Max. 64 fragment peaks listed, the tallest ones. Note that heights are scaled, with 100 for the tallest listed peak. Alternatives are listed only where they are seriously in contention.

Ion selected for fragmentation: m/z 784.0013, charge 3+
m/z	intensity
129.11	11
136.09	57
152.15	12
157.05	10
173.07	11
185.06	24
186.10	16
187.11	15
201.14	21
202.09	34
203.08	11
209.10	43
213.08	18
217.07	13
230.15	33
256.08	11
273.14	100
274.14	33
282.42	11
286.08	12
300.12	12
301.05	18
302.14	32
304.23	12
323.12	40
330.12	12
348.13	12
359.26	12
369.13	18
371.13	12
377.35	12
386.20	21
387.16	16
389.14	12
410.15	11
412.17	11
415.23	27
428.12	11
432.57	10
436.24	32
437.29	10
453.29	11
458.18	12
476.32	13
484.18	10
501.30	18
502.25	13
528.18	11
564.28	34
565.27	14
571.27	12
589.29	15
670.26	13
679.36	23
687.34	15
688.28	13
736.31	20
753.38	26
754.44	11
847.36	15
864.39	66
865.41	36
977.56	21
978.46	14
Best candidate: AHNLQDGQLSDTGDLGEDIAS(ph)N (good, 95%)
PTMs: phosphorylation on S21
Formula: C91H145N28O43P
Monoisotopic mass: 2348.9758 Da
Error: +2.7 ppm
Intensity explained: 46%
Bonds covered: 11 of 21
Observed mass: 2348.982 Da
Order taken from the database: A1-H2, S10-D18, S21-N22
Fragment assignments:
202.09 → y2-H3PO4
209.10 → b2
273.14 → y3-H3PO4
300.12 → y2
323.12 → b3
371.13 → y3
386.20 → y4-H3PO4
436.24 → b4
437.29 → b4 isotope
484.18 → y4
501.30 → y5-H3PO4
564.28 → b5
565.27 → b5 isotope
679.36 → b6
687.34 → y7-H3PO4
736.31 → b7
847.36 → b8-NH3
864.39 → b8
865.41 → b8 isotope
977.56 → b9
978.46 → b9 isotope

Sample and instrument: Sample: Mus musculus. Instrument for these spectra: Orbitrap Fusion Lumos. Expect fragment mass errors of up to 0.5 m/z.